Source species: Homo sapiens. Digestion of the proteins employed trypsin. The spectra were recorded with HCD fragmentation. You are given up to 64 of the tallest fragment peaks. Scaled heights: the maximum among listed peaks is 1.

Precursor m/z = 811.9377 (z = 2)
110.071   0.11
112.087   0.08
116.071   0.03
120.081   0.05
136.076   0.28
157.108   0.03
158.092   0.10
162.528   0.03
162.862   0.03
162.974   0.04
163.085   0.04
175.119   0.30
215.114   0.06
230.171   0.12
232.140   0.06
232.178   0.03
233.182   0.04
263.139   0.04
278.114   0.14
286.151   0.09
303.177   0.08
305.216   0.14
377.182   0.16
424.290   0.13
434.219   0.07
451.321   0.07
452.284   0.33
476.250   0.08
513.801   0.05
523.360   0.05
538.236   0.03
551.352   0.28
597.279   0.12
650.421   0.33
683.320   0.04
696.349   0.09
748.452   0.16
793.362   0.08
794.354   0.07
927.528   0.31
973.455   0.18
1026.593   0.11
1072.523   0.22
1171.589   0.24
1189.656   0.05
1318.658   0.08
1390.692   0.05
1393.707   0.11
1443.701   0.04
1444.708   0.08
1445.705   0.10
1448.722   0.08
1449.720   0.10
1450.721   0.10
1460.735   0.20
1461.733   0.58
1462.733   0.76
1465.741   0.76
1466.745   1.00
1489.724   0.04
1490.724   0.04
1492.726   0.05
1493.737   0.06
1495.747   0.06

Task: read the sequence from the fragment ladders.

With a charge of 2+, the precursor at m/z 811.9377 amounts to 1621.861 Da as a neutral molecule.

y ladder from the C-terminus, baseline water + proton = 19.018:
y1 175.119: +156.101 = R
y2 232.140: +57.021 = G
y3 303.177: +71.037 = A
y4 434.219: +131.042 = M
y5 597.279: +163.060 = Y
y6 696.349: +99.070 = V
y8 973.455: +277.106 = maybe N + Y; order not shown
y9 1072.523: +99.068 = V
y10 1171.589: +99.066 = V
Step from the final y ion to the whole peptide (MH+): 451.28 = F with the terminal +304.21

The b ions, taken from the N-terminus, build up from a proton (1.007):
b1 452.284: +451.277 = F with the terminal +304.21
b2 551.352: +99.068 = V
b3 650.421: +99.069 = V
b5 927.528: +277.107 = maybe N + Y; order not shown
b6 1026.593: +99.065 = V
b7 1189.656: +163.063 = Y

These singly charged ions give only part of the sequence: [TMTpro]-FVV(277.107 Da)VYMAGR.

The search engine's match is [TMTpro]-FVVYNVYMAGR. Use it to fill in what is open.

Gap 277.107 -> YN (277.106)
Its calculated mass is 1621.861 Da, and the precursor gives 1621.861.

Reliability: very high, 99%
Assigned peaks: 112.09 = Imm-R-NH3, 120.08 = Imm-F, 136.08 = Imm-Y, 157.11 = y(1)-H2O, 158.09 = y(1)-NH3, 175.12 = y(1), 215.11 = y(2)-NH3, 232.14 = y(2), 286.15 = y(3)-NH3, 303.18 = y(3), 305.22 = tag ion, 377.18 = int(VYN), 424.29 = a(1), 434.22 = y(4), 452.28 = b(1), 476.25 = int(VVYN), 523.36 = a(2), 551.35 = b(2), 597.28 = y(5), 650.42 = b(3), 696.35 = y(6), 793.36 = y(7)-NH3, 927.53 = b(5), 973.46 = y(8), 1026.59 = b(6), 1072.52 = y(9), 1171.59 = y(10), 1189.66 = b(7)